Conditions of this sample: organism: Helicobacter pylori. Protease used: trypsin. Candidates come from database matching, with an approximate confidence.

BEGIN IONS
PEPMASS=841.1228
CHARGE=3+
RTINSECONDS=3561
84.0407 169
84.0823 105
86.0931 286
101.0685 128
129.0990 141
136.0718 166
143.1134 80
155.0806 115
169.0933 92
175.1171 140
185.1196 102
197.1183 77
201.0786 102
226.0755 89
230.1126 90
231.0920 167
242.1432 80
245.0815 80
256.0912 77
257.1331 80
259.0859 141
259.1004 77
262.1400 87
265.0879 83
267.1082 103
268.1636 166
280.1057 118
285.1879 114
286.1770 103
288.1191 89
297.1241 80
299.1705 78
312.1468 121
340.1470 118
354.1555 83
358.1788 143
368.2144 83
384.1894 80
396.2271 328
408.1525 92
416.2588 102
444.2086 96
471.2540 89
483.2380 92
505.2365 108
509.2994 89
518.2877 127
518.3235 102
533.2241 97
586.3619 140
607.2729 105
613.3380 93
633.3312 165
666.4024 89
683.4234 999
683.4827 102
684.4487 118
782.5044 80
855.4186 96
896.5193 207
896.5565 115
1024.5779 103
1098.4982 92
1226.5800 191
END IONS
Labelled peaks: 175.1171 y1 +R, 416.2588 y3 +QI, 586.3619 y5 +GL, 683.4234 y6 +P, 896.5193 y8 +NV, 1024.5779 y9 +Q, 286.1770 b3 +ALT, 613.3380 b6 +QQA, 855.4186 b8 +NQ, 666.4024 y6-17, 268.1636 b3-18, 396.2271 b4-18, 299.1705 internal GLQ, 471.2540 internal LTQQ, 86.0931 immonium L/I, 101.0685 immonium Q
Sequence: ALTQQANQSIEEALQNVPGLQIR - probable, 90%
Modifications: none | Formula: C107H181N33O37 | Calculated mass: 2520.3296 Da | Cleavages seen: 9 of 22 | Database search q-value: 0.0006